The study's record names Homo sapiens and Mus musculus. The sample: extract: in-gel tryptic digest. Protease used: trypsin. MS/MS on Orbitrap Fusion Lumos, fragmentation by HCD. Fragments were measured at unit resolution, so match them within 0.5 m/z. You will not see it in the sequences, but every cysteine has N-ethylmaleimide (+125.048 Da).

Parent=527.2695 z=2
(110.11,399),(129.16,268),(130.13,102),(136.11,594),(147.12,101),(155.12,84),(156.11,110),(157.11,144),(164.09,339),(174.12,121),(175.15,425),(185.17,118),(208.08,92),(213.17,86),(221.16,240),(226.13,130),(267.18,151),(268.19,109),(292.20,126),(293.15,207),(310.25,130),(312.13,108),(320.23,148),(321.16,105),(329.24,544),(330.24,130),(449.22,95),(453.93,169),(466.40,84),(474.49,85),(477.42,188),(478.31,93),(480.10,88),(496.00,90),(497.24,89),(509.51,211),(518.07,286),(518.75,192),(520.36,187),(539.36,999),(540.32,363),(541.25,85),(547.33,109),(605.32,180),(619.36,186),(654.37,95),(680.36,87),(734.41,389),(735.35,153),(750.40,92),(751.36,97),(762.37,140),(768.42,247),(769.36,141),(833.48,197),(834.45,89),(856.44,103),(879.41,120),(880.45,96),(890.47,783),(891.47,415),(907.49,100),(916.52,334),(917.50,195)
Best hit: [Delta:H(2)C(2)]-HGVESTLER, likely, 80%; alternatively something else, long shot, 20%
Observed mass: 1052.524 Da
Fragment ions: 110.11 -> H immonium, 136.11 -> a1, 157.11 -> y1-H2O, 164.09 -> b1, 175.15 -> y1, 221.16 -> b2, 292.20 -> a3, 320.23 -> b3, 449.22 -> b4, 605.32 -> y5, 619.36 -> b6-H2O, 734.41 -> y6, 735.35 -> y6 13C, 750.40 -> b7, 833.48 -> y7, 834.45 -> y7 13C, 879.41 -> b8, 890.47 -> y8, 891.47 -> y8 13C